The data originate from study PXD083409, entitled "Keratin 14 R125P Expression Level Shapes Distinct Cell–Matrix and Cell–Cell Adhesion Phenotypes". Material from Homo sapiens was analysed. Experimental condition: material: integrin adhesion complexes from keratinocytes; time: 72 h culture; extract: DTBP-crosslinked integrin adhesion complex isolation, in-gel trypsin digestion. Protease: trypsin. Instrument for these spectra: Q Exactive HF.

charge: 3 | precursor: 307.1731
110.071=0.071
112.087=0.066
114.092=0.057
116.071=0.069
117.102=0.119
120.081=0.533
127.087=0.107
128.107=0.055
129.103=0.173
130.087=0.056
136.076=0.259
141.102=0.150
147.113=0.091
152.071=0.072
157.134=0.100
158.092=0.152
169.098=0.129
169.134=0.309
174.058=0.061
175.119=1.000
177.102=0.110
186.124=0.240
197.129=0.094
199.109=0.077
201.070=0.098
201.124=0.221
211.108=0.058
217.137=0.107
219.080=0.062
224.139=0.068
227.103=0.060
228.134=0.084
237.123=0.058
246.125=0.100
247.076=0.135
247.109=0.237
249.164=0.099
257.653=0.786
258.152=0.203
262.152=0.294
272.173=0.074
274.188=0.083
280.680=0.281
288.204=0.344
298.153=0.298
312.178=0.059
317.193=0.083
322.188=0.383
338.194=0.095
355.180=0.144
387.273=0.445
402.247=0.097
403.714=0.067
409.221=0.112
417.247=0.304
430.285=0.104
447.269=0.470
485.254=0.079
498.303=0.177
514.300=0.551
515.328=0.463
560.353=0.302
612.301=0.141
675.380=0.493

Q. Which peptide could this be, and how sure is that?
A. LMDIK(+57.02)SR
Conf.: strong

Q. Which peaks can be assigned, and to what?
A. 175.119 -> y1 | 262.152 -> y2 | 447.269 -> y3 | 224.139 -> y3^2 | 560.353 -> y4 | 280.680 -> y4^2 | 675.380 -> y5 | 338.194 -> y5^2 | 403.714 -> y6^2 | 158.092 -> y1-NH3 | 217.137 -> a2 | 112.087 -> immonium R-NH3

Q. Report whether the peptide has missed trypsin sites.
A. No missed sites.

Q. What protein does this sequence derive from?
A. Keratin, type I cytoskeletal 19 (KRT19, P08727), residues 366 to 372.

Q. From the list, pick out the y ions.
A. y1, y2, y3, y4, y5 and y6.